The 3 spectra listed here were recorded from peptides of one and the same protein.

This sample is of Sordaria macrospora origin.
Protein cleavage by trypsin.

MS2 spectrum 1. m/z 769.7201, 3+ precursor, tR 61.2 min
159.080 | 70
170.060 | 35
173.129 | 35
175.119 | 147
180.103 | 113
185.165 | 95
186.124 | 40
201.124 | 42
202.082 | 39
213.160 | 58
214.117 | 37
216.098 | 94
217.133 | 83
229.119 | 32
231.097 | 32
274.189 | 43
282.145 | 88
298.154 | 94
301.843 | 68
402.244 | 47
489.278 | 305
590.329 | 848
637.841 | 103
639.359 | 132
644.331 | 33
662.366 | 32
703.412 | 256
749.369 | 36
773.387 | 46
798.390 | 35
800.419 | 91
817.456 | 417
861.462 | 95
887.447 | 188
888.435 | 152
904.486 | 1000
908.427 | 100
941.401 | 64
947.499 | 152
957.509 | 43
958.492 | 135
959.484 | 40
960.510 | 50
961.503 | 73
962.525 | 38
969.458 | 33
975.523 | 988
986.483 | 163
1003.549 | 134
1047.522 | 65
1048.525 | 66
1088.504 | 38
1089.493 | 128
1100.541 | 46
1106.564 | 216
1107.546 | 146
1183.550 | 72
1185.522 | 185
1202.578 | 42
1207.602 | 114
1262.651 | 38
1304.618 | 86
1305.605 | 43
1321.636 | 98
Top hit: WKDLTENVNTMASNLTSQVR
Probability correct: 99%
Could also be: none close
Explained peaks:
159.080 | 70 <?>
170.060 | 35 <?>
173.129 | 35 <?>
175.119 | 147 <y1+>
180.103 | 113 <?>
185.165 | 95 <?>
186.124 | 40 <internal-NV-CO>
201.124 | 42 <internal-DL-CO>
202.082 | 39 <internal-SN>
213.160 | 58 <?>
214.117 | 37 <internal-NV>
216.098 | 94 <internal-NT>
217.133 | 83 <?>
229.119 | 32 <internal-DL>
231.097 | 32 <internal-TE>
274.189 | 43 <y2+>
282.145 | 88 <?>
298.154 | 94 <b2-NH3+>
301.843 | 68 <?>
402.244 | 47 <y3+>
489.278 | 305 <y4+>
590.329 | 848 <y5+>
637.841 | 103 <?>
639.359 | 132 <?>
644.331 | 33 <b5+>
662.366 | 32 <?>
703.412 | 256 <y6+>
749.369 | 36 <?>
773.387 | 46 <b6+>
798.390 | 35 <?>
800.419 | 91 <y7-NH3+>
817.456 | 417 <y7+>
861.462 | 95 <?>
887.447 | 188 <y8-NH3+>
888.435 | 152 <?>
904.486 | 1000 <y8+>
908.427 | 100 <?>
941.401 | 64 <?>
947.499 | 152 <?>
957.509 | 43 <y9-H2O+>
958.492 | 135 <y9-NH3+>
959.484 | 40 <?>
960.510 | 50 <?>
961.503 | 73 <?>
962.525 | 38 <?>
969.458 | 33 <b8-NH3+>
975.523 | 988 <y9+>
986.483 | 163 <b8+>
1003.549 | 134 <?>
1047.522 | 65 <?>
1048.525 | 66 <?>
1088.504 | 38 <?>
1089.493 | 128 <?>
1100.541 | 46 <b9+>
1106.564 | 216 <y10+>
1107.546 | 146 <?>
1183.550 | 72 <?>
1185.522 | 185 <?>
1202.578 | 42 <?>
1207.602 | 114 <y11+>
1262.651 | 38 <?>
1304.618 | 86 <y12-NH3+>
1305.605 | 43 <?>
1321.636 | 98 <y12+>

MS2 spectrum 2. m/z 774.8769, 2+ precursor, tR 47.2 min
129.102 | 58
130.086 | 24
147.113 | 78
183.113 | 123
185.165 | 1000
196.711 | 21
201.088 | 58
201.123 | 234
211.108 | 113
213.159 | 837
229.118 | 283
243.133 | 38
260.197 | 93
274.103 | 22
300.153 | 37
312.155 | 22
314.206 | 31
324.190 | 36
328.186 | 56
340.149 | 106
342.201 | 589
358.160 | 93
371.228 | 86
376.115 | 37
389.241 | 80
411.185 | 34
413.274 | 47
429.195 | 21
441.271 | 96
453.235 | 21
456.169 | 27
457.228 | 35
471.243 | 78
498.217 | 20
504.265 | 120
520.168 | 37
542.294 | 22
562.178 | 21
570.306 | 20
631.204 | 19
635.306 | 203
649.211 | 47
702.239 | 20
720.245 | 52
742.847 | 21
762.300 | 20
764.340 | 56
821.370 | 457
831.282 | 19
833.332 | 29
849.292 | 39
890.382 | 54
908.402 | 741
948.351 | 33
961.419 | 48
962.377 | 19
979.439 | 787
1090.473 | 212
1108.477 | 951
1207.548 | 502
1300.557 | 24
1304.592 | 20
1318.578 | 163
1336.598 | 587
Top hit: LVEVEASGEMDELK
Probability correct: 99%
Could also be: none close
Explained peaks:
129.102 | 58 <y1-H2O+>
130.086 | 24 <y1-NH3+>
147.113 | 78 <y1+>
183.113 | 123 <?>
185.165 | 1000 <a2+>
196.711 | 21 <?>
201.088 | 58 <internal-EA>
201.123 | 234 <internal-VE-CO>
211.108 | 113 <internal-VE-H2O>
213.159 | 837 <b2+>
229.118 | 283 <internal-VE>
243.133 | 38 <internal-EL>
260.197 | 93 <y2+>
274.103 | 22 <internal-SGE>
300.153 | 37 <internal-VEA>
312.155 | 22 <?>
314.206 | 31 <a3+>
324.190 | 36 <b3-H2O+>
328.186 | 56 <internal-VEV>
340.149 | 106 <internal-EVE-H2O>
342.201 | 589 <b3+>
358.160 | 93 <internal-EVE>
371.228 | 86 <y3-H2O+>
376.115 | 37 <internal-EMD>
389.241 | 80 <y3+>
411.185 | 34 <y7++>
413.274 | 47 <a4+>
429.195 | 21 <internal-EVEA>
441.271 | 96 <b4+>
453.235 | 21 <?>
456.169 | 27 <?>
457.228 | 35 <internal-VEVE>
471.243 | 78 <?>
498.217 | 20 <?>
504.265 | 120 <y4+>
520.168 | 37 <?>
542.294 | 22 <?>
562.178 | 21 <?>
570.306 | 20 <b5+>
631.204 | 19 <?>
635.306 | 203 <y5+>
649.211 | 47 <?>
702.239 | 20 <?>
720.245 | 52 <?>
742.847 | 21 <?>
762.300 | 20 <?>
764.340 | 56 <y6+>
821.370 | 457 <y7+>
831.282 | 19 <?>
833.332 | 29 <?>
849.292 | 39 <?>
890.382 | 54 <y8-H2O+>
908.402 | 741 <y8+>
948.351 | 33 <?>
961.419 | 48 <y9-H2O+>
962.377 | 19 <?>
979.439 | 787 <y9+>
1090.473 | 212 <y10-H2O+>
1108.477 | 951 <y10+>
1207.548 | 502 <y11+>
1300.557 | 24 <?>
1304.592 | 20 <?>
1318.578 | 163 <y12-H2O+>
1336.598 | 587 <y12+>

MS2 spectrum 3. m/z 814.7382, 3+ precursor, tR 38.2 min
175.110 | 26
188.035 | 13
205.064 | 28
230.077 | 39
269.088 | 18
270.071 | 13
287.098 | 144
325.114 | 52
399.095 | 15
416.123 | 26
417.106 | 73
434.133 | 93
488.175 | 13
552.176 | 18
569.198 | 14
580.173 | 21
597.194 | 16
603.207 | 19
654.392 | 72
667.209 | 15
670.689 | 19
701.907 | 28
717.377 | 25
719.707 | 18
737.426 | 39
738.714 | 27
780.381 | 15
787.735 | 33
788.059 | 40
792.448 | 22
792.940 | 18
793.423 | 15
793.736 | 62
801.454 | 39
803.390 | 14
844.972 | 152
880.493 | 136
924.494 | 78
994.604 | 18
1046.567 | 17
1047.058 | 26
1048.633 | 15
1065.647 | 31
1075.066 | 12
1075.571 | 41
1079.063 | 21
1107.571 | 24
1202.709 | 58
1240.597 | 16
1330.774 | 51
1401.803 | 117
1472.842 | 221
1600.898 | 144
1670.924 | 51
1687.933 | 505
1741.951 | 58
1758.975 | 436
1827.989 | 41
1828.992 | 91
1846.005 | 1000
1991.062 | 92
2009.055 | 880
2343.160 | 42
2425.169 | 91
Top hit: DNGM[+15.9949]YSASQAAQHAALRPPLATR
Probability correct: 99%
Could also be: none close
Explained peaks:
175.110 | 26 <?>
188.035 | 13 <?>
205.064 | 28 <internal-GM[+15.9949]>
230.077 | 39 <b2+>
269.088 | 18 <b3-H2O+>
270.071 | 13 <b3-NH3+>
287.098 | 144 <b3+>
325.114 | 52 <?>
399.095 | 15 <?>
416.123 | 26 <b4-H2O+>
417.106 | 73 <b4-NH3+>
434.133 | 93 <b4+>
488.175 | 13 <?>
552.176 | 18 <?>
569.198 | 14 <a5+>
580.173 | 21 <b5-NH3+>
597.194 | 16 <b5+>
603.207 | 19 <?>
654.392 | 72 <y6+>
667.209 | 15 <?>
670.689 | 19 <?>
701.907 | 28 <?>
717.377 | 25 <?>
719.707 | 18 <?>
737.426 | 39 <?>
738.714 | 27 <?>
780.381 | 15 <?>
787.735 | 33 <?>
788.059 | 40 <?>
792.448 | 22 <?>
792.940 | 18 <?>
793.423 | 15 <?>
793.736 | 62 <?>
801.454 | 39 <?>
803.390 | 14 <?>
844.972 | 152 <?>
880.493 | 136 <?>
924.494 | 78 <?>
994.604 | 18 <y9+>
1046.567 | 17 <?>
1047.058 | 26 <?>
1048.633 | 15 <y10-NH3+>
1065.647 | 31 <y10+>
1075.066 | 12 <?>
1075.571 | 41 <?>
1079.063 | 21 <?>
1107.571 | 24 <?>
1202.709 | 58 <y11+>
1240.597 | 16 <?>
1330.774 | 51 <y12+>
1401.803 | 117 <y13+>
1472.842 | 221 <y14+>
1600.898 | 144 <y15+>
1670.924 | 51 <?>
1687.933 | 505 <y16+>
1741.951 | 58 <y17-NH3+>
1758.975 | 436 <y17+>
1827.989 | 41 <y18-H2O+>
1828.992 | 91 <?>
1846.005 | 1000 <y18+>
1991.062 | 92 <y19-H2O+>
2009.055 | 880 <y19+>
2343.160 | 42 <?>
2425.169 | 91 <?>

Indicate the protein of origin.
histidine kinase (SMACR_00616, A0A8S8ZHC5).

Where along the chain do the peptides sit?
WKDLTENVNTMASNLTSQVR (537-556), LVEVEASGEMDELK (665-678), DNGMYSASQAAQHAALRPPLATR (1234-1256).

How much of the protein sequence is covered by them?
That is 57 of 1298 residues, so 4%.